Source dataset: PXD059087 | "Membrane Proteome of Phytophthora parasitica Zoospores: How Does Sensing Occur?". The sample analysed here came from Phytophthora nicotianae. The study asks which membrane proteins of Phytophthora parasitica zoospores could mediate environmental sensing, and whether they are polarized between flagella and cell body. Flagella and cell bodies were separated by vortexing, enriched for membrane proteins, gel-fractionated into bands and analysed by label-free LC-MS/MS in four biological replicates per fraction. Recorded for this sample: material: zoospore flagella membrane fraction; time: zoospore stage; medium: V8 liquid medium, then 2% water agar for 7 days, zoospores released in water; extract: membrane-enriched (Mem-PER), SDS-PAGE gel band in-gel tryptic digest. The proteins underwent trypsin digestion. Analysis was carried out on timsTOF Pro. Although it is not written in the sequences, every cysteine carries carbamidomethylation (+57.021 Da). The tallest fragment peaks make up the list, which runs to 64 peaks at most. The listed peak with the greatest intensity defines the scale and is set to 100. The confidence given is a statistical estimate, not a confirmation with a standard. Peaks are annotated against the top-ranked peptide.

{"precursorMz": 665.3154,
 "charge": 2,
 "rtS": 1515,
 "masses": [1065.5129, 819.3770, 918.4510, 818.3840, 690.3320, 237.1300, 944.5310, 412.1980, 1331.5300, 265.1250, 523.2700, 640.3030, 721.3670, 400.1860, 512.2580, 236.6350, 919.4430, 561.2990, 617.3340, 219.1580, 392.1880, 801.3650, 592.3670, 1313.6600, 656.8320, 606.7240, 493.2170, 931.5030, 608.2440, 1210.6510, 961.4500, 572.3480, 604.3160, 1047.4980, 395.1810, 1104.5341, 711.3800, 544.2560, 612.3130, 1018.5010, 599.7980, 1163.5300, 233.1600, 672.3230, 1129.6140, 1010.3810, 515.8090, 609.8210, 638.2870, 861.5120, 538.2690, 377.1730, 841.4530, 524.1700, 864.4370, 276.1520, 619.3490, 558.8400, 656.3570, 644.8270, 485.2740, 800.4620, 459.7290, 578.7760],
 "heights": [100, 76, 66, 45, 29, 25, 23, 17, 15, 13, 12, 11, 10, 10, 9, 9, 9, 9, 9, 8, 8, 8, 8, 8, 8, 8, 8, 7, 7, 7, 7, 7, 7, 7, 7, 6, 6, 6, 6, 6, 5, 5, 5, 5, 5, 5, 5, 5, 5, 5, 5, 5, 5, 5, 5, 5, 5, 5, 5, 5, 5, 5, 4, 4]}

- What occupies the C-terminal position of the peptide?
  Lysine (K).

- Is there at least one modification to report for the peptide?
  No modification to report.

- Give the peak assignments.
  - y2, 276.1520
- y5, 561.2990
- y6, 690.3320
- y7, 819.3770
- y8, 918.4510
- y8++, 459.7290
- y9, 1065.5129
- b2, 265.1250
- b5, 640.3030
- y5-NH3, 544.2560
- y6-H2O, 672.3230
- y7-H2O, 801.3650
- y9-H2O, 1047.4980

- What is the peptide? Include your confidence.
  {"TYFVEEVADEK": 0.99}

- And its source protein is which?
  60S ribosomal protein L5 (AM587_10013706, A0A0W8BPY4), residues 138 to 148; it is shared, with other genes numbering 4.

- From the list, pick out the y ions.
  y2, y5, y6, y7, y8 and y9.

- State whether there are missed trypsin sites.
  It has none.